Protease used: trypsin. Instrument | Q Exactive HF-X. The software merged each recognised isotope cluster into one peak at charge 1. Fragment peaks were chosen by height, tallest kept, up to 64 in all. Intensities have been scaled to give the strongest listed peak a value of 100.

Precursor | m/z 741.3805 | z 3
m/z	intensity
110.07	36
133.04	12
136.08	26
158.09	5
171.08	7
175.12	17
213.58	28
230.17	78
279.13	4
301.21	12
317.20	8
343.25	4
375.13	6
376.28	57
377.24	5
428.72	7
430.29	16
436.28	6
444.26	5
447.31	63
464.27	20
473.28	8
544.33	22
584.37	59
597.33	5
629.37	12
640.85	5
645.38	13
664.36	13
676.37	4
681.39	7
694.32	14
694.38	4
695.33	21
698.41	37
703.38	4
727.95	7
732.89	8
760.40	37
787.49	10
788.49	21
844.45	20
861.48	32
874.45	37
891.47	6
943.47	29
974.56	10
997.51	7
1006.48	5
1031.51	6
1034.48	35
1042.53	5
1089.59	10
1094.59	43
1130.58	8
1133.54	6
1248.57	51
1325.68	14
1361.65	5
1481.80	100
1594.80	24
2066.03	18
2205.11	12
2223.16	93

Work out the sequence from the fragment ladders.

At charge 3+, a precursor m/z of 741.3805 gives a neutral mass of 2221.120 Da.

From the C-terminus, the y series, with water plus one proton (19.018) as its origin:
y1 376.28: +357.26 = K(+229.16)
y2 447.31: +71.03 = A
y3 584.37: +137.06 = H
y4 698.41: +114.04 = N
y5 861.48: +163.07 = Y
y6 974.56: +113.08 = L/I
y7 1089.59: +115.03 = D
Remaining mass between the last y ion and MH+: 1132.54 = an open gap

b series, read from the N-terminus, beginning at a proton (1.007):
b1 317.20: +316.19 = S with the terminal +229.16
b2 430.29: +113.09 = L/I
b3 544.33: +114.04 = N
b4 645.38: +101.05 = T
b5 760.40: +115.02 = D
b6 874.45: +114.05 = N
b7 1034.48: +160.03 = C(+57.02)
b8 1133.54: +99.06 = V
b9 1248.57: +115.03 = D
b10 1361.65: +113.08 = L/I

Peptide matched to the spectrum: (+229.16)-SINTDNC(+57.02)VDIYNHAK(+229.16), computed mass 2221.120 Da. The ladders do not distinguish L from I.

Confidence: 0.99
Marked peaks: {"110.07": "imm H", "133.04": "imm C(cam)", "136.08": "imm Y", "230.17": "intact tag", "317.20": "b1", "375.13": "C(+57.02)VD internal", "376.28": "y1", "430.29": "b2", "447.31": "y2", "544.33": "b3", "584.37": "y3", "645.38": "b4", "681.39": "y4-NH3", "698.41": "y4", "760.40": "b5", "844.45": "y5-NH3", "861.48": "y5", "874.45": "b6", "974.56": "y6", "1006.48": "a7", "1034.48": "b7", "1089.59": "y7", "1133.54": "b8", "1248.57": "b9", "1361.65": "b10"}